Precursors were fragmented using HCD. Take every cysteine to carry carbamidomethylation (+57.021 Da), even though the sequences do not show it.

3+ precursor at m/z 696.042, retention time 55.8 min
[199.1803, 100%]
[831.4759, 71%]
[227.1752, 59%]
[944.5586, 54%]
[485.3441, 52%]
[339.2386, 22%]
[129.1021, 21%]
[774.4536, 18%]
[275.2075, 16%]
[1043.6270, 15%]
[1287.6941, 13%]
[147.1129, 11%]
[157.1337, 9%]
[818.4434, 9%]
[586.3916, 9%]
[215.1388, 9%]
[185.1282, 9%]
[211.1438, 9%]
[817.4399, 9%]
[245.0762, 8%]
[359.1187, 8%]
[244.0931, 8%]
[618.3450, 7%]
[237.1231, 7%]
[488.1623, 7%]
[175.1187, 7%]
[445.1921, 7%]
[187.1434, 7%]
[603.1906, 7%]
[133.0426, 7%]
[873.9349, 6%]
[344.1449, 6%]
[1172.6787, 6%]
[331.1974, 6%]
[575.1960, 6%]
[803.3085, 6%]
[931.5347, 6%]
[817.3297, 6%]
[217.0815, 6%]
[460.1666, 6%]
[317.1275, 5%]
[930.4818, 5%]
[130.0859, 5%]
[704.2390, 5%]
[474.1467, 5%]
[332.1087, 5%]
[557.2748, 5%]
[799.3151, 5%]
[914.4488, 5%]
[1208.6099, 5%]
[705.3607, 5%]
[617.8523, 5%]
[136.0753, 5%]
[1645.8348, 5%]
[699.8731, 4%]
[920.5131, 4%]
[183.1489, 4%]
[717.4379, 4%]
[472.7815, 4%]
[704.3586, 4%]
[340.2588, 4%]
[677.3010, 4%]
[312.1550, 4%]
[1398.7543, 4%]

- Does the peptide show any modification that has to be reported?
  No, none.

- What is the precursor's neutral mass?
  2085.104 Da = 3 × (m/z − 1.00728).

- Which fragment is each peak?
    147.1129 y1
  275.2075 y2
  485.3441 y4
  586.3916 y5
  717.4379 y6
  774.4536 y7
  831.4759 y8
  944.5586 y9
  472.7815 y9++
  1043.6270 y10
  1172.6787 y11
  1287.6941 y12
  873.9349 y16++
  930.4818 y17++
  227.1752 b2
  340.2588 b3
  914.4488 b8
  129.1021 y1-H2O
  130.0859 y1-NH3
  699.8731 y13-NH3++
  199.1803 a2
  183.1489 int. PL-CO
  187.1434 int. LT-CO
  211.1438 int. PL
  215.1388 int. LT
  217.0815 int. TD
  244.0931 int. DQ
  245.0762 int. DE
  332.1087 int. TDD
  339.2386 int. PLK
  344.1449 int. DEV
  359.1187 int. DDQ
  445.1921 int. LTDD
  460.1666 int. TDDQ
  474.1467 int. DDQD
  488.1623 int. DQDE

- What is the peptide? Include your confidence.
  LLLTDDQDEVLGGMTPLKK - 0.99

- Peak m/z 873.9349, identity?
  Ion y16++ is the peak at m/z 873.9349: the last 16 residues (TDDQDEVLGGMTPLKK), charge 2+.

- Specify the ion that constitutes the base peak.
  The annotation at m/z 199.1803 is a2, which stands for the first 2 residues (LL), charge 1+, minus CO.